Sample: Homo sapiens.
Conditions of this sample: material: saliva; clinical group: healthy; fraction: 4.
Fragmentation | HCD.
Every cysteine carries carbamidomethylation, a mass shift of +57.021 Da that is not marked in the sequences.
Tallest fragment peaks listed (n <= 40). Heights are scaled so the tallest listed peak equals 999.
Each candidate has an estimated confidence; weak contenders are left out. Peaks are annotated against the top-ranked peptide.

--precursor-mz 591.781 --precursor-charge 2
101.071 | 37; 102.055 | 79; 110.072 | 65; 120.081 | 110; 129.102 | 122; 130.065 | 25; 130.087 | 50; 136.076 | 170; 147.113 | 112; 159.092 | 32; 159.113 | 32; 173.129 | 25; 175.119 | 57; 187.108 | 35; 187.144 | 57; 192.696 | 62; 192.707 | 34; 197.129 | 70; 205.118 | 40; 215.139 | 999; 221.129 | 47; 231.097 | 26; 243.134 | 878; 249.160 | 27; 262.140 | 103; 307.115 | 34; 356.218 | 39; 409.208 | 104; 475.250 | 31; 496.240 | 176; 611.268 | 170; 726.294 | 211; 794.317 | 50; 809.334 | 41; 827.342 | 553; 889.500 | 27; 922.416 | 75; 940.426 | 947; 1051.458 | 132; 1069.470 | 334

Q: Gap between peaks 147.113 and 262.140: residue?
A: Taking the difference yields 115.027, in agreement with aspartate (D), residue mass 115.027.

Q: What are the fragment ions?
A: 147.113 -> y1, 262.140 -> y2, 409.208 -> y3, 496.240 -> y4, 611.268 -> y5, 726.294 -> y6, 827.342 -> y7, 940.426 -> y8, 1069.470 -> y9, 243.134 -> b2, 356.218 -> b3, 129.102 -> y1-H2O, 130.087 -> y1-NH3, 809.334 -> y7-H2O, 922.416 -> y8-H2O, 1051.458 -> y9-H2O, 215.139 -> a2, 102.055 -> imm. E, 120.081 -> imm. F

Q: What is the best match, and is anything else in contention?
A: IELTDDSFDK
Estimated confidence: secure, 99%

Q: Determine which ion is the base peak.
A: That's a2 at m/z 215.139, in other words the first 2 residues (IE), charge 1+, minus CO.